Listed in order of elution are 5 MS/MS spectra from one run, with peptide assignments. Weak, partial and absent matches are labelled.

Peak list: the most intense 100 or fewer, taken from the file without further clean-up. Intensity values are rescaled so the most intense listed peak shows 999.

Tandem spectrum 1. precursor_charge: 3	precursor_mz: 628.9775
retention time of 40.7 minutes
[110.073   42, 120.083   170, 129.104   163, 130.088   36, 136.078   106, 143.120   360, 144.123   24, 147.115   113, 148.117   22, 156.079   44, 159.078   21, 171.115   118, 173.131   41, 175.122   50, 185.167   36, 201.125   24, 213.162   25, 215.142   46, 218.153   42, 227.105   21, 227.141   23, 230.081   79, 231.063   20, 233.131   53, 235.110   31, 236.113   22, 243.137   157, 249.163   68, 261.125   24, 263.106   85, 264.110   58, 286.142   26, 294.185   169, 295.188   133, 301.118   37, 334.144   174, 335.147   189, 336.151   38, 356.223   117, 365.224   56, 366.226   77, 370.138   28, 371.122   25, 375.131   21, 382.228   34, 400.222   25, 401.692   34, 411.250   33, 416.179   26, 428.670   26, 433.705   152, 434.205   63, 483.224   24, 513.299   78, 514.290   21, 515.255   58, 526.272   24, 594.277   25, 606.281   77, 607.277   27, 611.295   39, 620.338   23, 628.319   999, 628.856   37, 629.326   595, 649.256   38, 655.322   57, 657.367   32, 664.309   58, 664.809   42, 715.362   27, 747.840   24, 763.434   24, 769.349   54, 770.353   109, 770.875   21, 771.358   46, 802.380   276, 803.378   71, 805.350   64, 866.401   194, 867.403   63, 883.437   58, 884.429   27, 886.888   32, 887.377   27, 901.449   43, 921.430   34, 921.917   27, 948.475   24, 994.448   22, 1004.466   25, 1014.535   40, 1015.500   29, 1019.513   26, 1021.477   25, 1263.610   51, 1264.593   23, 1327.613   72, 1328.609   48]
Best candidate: TKQDALFSGAPYGSEN(deam)AK, probable
Mods: deamidation on N16 | Monoisotopic mass: 1883.8901 Da | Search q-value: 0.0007 | Precursor neutral mass: 1883.911 Da | Order taken from the database: T1-L6, F7-S8, G9-A10, G13-N16
Ion assignments: 120.083 F immonium | 129.104 y_1-H2O | 130.088 y_1-NH3 | 136.078 Y immonium | 147.115 y_1 | 148.117 y_1 isotope | 201.125 y_2-NH3 | 218.153 y_2 | 433.705 y_8++ | 434.205 y_8++ isotope | 526.272 b_5-H2O | 606.281 y_6 | 649.256 internal PYGSEN(deam) | 657.367 b_6 | 769.349 y_7 | 866.401 y_8 | 867.403 y_8 isotope | 883.437 y_17-H2O++ | 994.448 y_10

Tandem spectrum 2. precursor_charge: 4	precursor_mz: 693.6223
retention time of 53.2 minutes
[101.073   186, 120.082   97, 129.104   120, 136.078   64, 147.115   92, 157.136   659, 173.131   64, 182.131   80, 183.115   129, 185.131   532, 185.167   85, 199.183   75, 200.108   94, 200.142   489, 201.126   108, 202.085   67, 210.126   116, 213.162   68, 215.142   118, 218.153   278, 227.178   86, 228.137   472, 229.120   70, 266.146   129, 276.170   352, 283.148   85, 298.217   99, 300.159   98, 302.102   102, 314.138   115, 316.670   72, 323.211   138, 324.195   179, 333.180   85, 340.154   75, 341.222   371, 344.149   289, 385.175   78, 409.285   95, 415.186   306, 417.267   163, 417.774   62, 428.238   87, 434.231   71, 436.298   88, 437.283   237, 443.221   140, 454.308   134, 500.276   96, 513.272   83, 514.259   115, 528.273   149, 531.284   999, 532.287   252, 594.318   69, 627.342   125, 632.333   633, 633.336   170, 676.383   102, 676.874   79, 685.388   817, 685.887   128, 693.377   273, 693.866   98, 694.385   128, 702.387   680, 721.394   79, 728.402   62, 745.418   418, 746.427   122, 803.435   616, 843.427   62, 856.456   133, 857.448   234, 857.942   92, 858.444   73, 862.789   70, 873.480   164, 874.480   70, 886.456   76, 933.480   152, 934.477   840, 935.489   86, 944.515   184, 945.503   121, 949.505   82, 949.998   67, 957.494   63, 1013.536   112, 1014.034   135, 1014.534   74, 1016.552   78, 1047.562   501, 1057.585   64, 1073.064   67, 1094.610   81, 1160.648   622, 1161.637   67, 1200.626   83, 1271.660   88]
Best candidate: LADDLVTDQKDKLEEIAQLTPTDAK as its M+1 isotope, secure
Mods: none | Monoisotopic mass: 2769.4284 Da | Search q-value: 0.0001 | Precursor neutral mass: 2770.460 Da (M+1 peak) | Order taken from the database: T7-D8, Q9-L13
Ion assignments: 101.073 Q immonium | 129.104 y_1-H2O | 147.115 y_1 | 157.136 a_2 | 185.131 b_2 | 200.142 y_2-H2O | 201.126 y_2-NH3 | 218.153 y_2 | 266.146 y_5++ | 300.159 b_3 | 302.102 internal ADD | 314.138 internal PTD | 316.670 y_6++ | 333.180 y_3 | 344.149 internal DDL | 385.175 internal PTDA | 415.186 b_4 | 428.238 y_8-H2O++ | 434.231 y_4 | 443.221 internal DDLV | 500.276 a_5 | 513.272 y_5-H2O | 514.259 y_5-NH3 | 528.273 b_5 | 531.284 y_5 | 532.287 y_5 isotope | 627.342 b_6 | 632.333 y_6 | 633.336 y_6 isotope | 693.377 p++++ | 728.402 b_13++ | 745.418 y_7 | 746.427 y_7 isotope | 843.427 b_8 | 856.456 y_8-NH3 | 857.448 b_15++ | 857.942 b_15++ isotope | 858.444 b_15++ 2nd isotope | 862.789 y_23+++ | 873.480 y_8 | 874.480 y_8 isotope | 886.456 y_24+++ | 944.515 y_9 | 949.505 b_17++ | 1013.536 b_18++ | 1014.034 b_18++ isotope | 1014.534 b_18++ 2nd isotope

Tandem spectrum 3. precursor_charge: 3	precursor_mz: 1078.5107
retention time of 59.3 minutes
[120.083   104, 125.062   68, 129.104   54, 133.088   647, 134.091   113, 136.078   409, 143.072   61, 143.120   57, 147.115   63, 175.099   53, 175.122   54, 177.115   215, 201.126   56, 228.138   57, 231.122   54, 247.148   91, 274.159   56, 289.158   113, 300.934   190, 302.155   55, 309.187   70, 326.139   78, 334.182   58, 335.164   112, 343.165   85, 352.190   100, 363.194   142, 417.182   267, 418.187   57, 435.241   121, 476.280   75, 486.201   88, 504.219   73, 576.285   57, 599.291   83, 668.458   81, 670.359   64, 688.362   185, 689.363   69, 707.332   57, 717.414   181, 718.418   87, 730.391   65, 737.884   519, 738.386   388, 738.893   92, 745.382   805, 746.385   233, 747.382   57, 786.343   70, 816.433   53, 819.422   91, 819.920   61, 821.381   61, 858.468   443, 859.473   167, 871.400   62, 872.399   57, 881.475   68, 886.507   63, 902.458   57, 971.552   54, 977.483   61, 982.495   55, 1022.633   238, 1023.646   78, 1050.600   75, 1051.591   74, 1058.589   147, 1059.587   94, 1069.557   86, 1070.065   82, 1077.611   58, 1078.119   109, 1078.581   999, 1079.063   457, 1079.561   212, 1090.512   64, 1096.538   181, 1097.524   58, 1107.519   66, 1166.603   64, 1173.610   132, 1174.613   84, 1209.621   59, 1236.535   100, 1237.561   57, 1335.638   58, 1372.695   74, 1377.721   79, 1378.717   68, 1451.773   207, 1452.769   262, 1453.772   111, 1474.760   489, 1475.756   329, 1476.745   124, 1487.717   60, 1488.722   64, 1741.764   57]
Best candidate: GIYGGQMNNTAEVENYP(ox)GFDSILGPDLSEK as its M+2 isotope, outside chance; GIYGGQM(ox)NNTAEVENYPGFDSILGPDLSEK as its M+2 isotope, outside chance; GIYGGQM(ox)NN(deam)TAEVENYPGFDSILGPDLSEK as its M+1 isotope, outside chance; GIYGGQM(ox)N(deam)NTAEVENYPGFDSILGPDLSEK as its M+1 isotope, outside chance
Precursor neutral mass: 3232.510 Da (M+2 peak)
Ion assignments, taking the likeliest candidate: 120.083 F immonium | 129.104 y_1-H2O | 136.078 Y immonium | 143.120 a_2 | 147.115 y_1 | 334.182 b_3 | 343.165 internal VEN | 363.194 y_3 | 476.280 y_4 | 576.285 b_6 | 670.359 y_6-H2O | 688.362 y_6 | 689.363 y_6 isotope | 707.332 b_7 | 745.382 y_7 | 746.385 y_7 isotope | 747.382 y_7 2nd isotope | 821.381 b_8 | 858.468 y_8 | 859.473 y_8 isotope | 971.552 y_9 | 1058.589 y_10 | 1059.587 y_10 isotope | 1107.519 b_11 | 1173.610 y_11 | 1174.613 y_11 isotope | 1236.535 b_12 | 1335.638 b_13 | 1377.721 y_13 | 1378.717 y_13 isotope | 1741.764 b_16

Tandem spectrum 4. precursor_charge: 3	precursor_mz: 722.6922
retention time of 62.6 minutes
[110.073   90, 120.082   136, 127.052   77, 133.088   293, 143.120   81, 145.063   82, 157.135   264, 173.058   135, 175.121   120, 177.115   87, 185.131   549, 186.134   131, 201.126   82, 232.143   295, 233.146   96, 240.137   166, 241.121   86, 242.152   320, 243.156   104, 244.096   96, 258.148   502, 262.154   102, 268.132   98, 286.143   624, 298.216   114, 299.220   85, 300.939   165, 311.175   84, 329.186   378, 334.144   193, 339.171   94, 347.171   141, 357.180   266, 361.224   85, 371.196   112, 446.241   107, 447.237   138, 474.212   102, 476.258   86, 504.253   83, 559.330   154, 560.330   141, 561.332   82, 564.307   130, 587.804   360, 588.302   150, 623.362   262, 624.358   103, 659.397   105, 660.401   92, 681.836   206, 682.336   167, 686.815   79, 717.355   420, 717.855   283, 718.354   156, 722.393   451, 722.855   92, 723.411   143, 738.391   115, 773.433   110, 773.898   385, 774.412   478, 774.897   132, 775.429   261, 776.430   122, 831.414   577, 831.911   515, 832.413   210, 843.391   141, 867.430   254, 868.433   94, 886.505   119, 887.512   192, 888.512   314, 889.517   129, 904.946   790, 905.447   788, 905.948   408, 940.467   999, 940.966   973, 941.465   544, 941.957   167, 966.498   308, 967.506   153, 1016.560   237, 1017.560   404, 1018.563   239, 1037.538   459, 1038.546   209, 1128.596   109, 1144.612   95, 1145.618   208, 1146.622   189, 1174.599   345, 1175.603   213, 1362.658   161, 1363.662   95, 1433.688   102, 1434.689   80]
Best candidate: N(deam)GIAFDIAGMHAVEDYVVSR as its M+1 isotope, probable
Mods: deamidation on N1 | Monoisotopic mass: 2164.0259 Da | Precursor neutral mass: 2165.055 Da (M+1 peak) | Order taken from the database: N1-G2, G9-M10, Y16-V17
Ion assignments: 110.073 H immonium | 120.082 F immonium | 145.063 a_2 | 157.135 internal IA-CO | 173.058 b_2 | 175.121 y_1 | 185.131 internal IA | 186.134 internal IA isotope | 242.152 internal GIA | 243.156 internal GIA isotope | 258.148 a_3 | 262.154 y_2 | 268.132 b_3-H2O | 286.143 b_3 | 329.186 a_4 | 334.144 internal AFD | 339.171 b_4-H2O | 357.180 b_4 | 361.224 y_3 | 476.258 a_5 | 504.253 b_5 | 587.804 y_10++ | 588.302 y_10++ isotope | 623.362 y_5 | 681.836 y_12++ | 682.336 y_12++ isotope | 717.355 y_13++ | 717.855 y_13++ isotope | 718.354 y_13++ 2nd isotope | 738.391 y_6 | 773.898 y_14++ | 831.414 y_15++ | 831.911 y_15++ isotope | 832.413 y_15++ 2nd isotope | 843.391 b_9-NH3 | 867.430 y_7 | 868.433 y_7 isotope | 904.946 y_16++ | 905.447 y_16++ isotope | 905.948 y_16++ 2nd isotope | 940.467 y_17++ | 940.966 y_17++ isotope | 941.465 y_17++ 2nd isotope | 966.498 y_8 | 967.506 y_8 isotope | 1037.538 y_9 | 1038.546 y_9 isotope | 1174.599 y_10 | 1175.603 y_10 isotope | 1362.658 y_12 | 1363.662 y_12 isotope | 1433.688 y_13 | 1434.689 y_13 isotope

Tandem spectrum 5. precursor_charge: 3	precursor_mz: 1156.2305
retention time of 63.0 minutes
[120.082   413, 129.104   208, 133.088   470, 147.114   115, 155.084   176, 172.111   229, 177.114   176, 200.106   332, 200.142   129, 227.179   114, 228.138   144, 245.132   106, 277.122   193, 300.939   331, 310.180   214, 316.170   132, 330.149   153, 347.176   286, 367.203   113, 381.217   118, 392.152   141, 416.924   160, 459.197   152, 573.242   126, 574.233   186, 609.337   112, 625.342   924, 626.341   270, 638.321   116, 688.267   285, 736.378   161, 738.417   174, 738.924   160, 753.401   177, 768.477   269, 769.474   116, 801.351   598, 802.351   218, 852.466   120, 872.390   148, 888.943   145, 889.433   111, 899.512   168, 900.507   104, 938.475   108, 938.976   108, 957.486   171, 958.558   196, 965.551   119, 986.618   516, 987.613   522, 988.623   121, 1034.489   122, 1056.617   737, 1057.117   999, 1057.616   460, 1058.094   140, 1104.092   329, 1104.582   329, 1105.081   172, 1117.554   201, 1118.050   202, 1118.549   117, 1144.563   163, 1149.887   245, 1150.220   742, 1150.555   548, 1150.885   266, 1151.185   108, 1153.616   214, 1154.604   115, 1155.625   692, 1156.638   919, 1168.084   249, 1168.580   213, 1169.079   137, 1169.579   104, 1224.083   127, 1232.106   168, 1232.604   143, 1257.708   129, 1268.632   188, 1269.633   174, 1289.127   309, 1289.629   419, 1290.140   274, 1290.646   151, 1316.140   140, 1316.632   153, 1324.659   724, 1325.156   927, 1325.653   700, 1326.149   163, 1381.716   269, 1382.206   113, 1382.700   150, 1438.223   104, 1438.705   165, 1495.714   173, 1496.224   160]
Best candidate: QAFEDNIANQTTEQVEEHLDGMIVQPFAYK as its M+1 isotope, secure
Mods: none | Monoisotopic mass: 3464.6194 Da | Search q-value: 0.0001 | Precursor neutral mass: 3465.670 Da (M+1 peak) | Order taken from the database: Q1-A2, N6-I7, T12-Q14, E16-H18, G21-M22, P26-F27
Ion assignments: 120.082 F immonium | 129.104 y_1-H2O | 147.114 y_1 | 172.111 a_2 | 200.106 b_2 | 200.142 internal NI-CO | 228.138 internal NI | 245.132 internal PF | 277.122 internal FE | 310.180 y_2 | 316.170 internal PFA | 330.149 b_3-NH3 | 347.176 b_3 | 381.217 y_3 | 392.152 internal FED | 459.197 b_4-NH3 | 573.242 b_5-H2O | 625.342 y_5 | 626.341 y_5 isotope | 688.267 b_6-NH3 | 736.378 y_6-NH3 | 753.401 y_6 | 801.351 b_7-NH3 | 802.351 b_7-NH3 isotope | 852.466 y_7 | 872.390 b_8-NH3 | 888.943 y_15++ | 938.475 y_16++ | 938.976 y_16++ isotope | 965.551 y_8 | 1117.554 y_19++ | 1118.050 y_19++ isotope | 1118.549 y_19++ 2nd isotope | 1149.887 p-H2O+++ | 1150.220 p-NH3+++ | 1150.555 p-NH3+++ isotope | 1150.885 p-NH3+++ 2nd isotope | 1153.616 y_10 | 1168.084 y_20++ | 1168.580 y_20++ isotope | 1169.079 y_20++ 2nd isotope | 1169.579 y_20++ 3rd isotope | 1232.106 y_21++ | 1232.604 y_21++ isotope | 1268.632 y_11 | 1269.633 y_11 isotope | 1289.127 y_22++ | 1289.629 y_22++ isotope | 1290.140 y_22++ 2nd isotope | 1290.646 y_22++ 3rd isotope | 1316.140 y_23-NH3++ | 1316.632 y_23-NH3++ isotope | 1324.659 y_23++ | 1325.156 y_23++ isotope | 1325.653 y_23++ 2nd isotope | 1326.149 y_23++ 3rd isotope | 1381.716 y_12 | 1438.223 y_25++ | 1495.714 y_26++ | 1496.224 y_26++ isotope

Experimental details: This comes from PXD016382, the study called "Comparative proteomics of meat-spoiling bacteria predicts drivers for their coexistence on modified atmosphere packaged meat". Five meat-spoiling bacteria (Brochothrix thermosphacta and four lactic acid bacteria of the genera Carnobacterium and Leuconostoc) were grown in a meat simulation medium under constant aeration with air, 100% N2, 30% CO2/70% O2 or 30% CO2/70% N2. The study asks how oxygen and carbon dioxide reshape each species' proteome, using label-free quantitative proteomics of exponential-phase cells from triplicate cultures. Sample conditions: material: bacterial cells; medium: meat simulation medium; time: exponential growth phase. Enzyme: trypsin. Measured on Q Exactive HF-X (HCD).